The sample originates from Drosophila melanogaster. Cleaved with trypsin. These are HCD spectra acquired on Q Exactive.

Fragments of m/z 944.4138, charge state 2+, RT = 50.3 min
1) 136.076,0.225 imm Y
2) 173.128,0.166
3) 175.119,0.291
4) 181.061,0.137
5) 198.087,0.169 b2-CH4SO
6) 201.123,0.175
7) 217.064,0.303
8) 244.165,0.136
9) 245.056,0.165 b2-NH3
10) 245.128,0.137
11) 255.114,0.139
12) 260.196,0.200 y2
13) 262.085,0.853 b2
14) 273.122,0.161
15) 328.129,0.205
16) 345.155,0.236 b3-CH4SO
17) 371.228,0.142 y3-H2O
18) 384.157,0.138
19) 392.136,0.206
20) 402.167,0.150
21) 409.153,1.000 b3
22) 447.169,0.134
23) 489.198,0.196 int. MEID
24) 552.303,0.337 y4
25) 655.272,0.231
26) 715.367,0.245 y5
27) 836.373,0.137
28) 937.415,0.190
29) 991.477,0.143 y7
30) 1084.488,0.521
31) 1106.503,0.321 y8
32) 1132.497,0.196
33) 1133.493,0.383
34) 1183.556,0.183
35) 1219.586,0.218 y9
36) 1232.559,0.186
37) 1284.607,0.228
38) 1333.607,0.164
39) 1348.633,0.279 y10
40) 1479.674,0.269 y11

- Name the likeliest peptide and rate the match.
  M(ox)NFMEIDEFYYELK
Confidence: almost certain

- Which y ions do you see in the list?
  y2, y4, y5, y7, y8, y9, y10 and y11.